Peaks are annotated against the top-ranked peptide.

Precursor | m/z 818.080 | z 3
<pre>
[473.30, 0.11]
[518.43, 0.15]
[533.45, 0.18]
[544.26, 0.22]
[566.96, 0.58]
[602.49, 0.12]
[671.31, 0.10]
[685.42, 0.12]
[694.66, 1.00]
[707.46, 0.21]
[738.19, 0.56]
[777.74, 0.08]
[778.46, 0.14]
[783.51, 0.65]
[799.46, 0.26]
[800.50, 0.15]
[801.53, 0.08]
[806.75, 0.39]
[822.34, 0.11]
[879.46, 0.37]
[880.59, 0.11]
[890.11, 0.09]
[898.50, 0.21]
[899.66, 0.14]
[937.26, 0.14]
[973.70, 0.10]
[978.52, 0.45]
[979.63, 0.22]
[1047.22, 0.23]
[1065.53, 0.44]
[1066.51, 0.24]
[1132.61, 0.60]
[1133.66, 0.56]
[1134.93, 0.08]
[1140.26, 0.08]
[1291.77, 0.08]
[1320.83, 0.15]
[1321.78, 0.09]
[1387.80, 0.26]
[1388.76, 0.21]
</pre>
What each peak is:
| m/z | ion |
|---|---|
| 473.30 | b3 |
| 518.43 | y7++ |
| 533.45 | b9++ |
| 544.26 | b4 or y14+++ |
| 566.96 | y8++ |
| 602.49 | y9++ |
| 671.31 | y4 |
| 685.42 | y11-H2O++ |
| 694.66 | y11++ |
| 707.46 | b5 |
| 738.19 | y12++ |
| 799.46 | y5 |
| 800.50 | y5 isotope |
| 822.34 | b6 |
| 879.46 | b7 |
| 880.59 | b7 isotope |
| 898.50 | y6 |
| 899.66 | y6 isotope |
| 978.52 | b8 |
| 979.63 | b8 isotope |
| 1065.53 | b9 |
| 1066.51 | b9 isotope |
| 1132.61 | y8 |
| 1320.83 | b12 |
| 1321.78 | b12 isotope |
| 1387.80 | y11 |
| 1388.76 | y11 isotope |
Candidates:
1. [+229.1629]-ATAAYDGVSPSAPHVQYFWR [0.99]
Monoisotopic mass: 2451.2174 Da; Explained intensity: 73%; Protein: HECT E3 ubiquitin ligase (PAPYR_11101, A0ABQ8U8Q8); Residues: 3467-3486; Organism: Paratrimastix pyriformis; Precursor neutral mass: 2451.218 Da

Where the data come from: Sampled organism(s): Paratrimastix pyriformis. Recorded for this sample: material: cells; tmt channels: differential centrifugation subcellular fractions (LOPIT). Digestion was done with trypsin. Instrument used: Orbitrap Fusion. Fragmentation used: CID. MS2 resolution: low (0.5 m/z tolerance).